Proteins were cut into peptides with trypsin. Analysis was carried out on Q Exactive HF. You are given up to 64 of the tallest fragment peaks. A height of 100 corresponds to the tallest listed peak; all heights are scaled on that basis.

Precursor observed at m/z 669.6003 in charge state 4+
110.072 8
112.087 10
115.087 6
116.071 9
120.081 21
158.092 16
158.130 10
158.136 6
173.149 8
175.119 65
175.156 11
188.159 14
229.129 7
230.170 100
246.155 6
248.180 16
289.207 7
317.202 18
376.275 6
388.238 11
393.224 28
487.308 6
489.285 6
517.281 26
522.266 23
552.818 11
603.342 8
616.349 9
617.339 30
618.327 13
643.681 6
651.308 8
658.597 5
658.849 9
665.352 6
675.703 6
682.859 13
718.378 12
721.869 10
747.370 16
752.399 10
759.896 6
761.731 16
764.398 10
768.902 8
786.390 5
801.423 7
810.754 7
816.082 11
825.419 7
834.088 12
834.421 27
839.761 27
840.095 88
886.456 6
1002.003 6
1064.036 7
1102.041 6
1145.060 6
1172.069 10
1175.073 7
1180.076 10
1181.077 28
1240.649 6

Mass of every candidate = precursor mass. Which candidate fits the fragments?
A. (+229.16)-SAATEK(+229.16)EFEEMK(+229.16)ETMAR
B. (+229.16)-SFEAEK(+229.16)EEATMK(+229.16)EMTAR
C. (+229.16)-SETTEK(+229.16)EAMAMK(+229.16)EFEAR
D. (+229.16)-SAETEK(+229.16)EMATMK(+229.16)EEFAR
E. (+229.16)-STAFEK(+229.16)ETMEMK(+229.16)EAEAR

D ((+229.16)-SAETEK(+229.16)EMATMK(+229.16)EEFAR).

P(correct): 99%
Peak labels: 112.087 -> imm R-NH3; 120.081 -> imm F; 158.092 -> y1-NH3; 175.119 -> y1; 229.129 -> y2-NH3; 230.170 -> intact tag; 246.155 -> y2; 289.207 -> a1; 317.202 -> b1; 388.238 -> b2; 393.224 -> y3; 487.308 -> internal EK(+229.16); 489.285 -> a3; 517.281 -> b3; 522.266 -> y4; 552.818 -> b6²⁺; 616.349 -> internal EK(+229.16)E; 617.339 -> b7²⁺; 618.327 -> b4; 643.681 -> y12³⁺; 651.308 -> y5; 665.352 -> prec-NH3⁴⁺; 675.703 -> b12³⁺; 682.859 -> b8²⁺; 718.378 -> b9²⁺; 721.869 -> y10²⁺; 747.370 -> b5; 759.896 -> b10-H2O²⁺; 761.731 -> b14³⁺; 768.902 -> b10²⁺; 786.390 -> y11²⁺; 810.754 -> b15³⁺; 825.419 -> b11-H2O²⁺; 834.421 -> b11²⁺; 1240.649 -> y8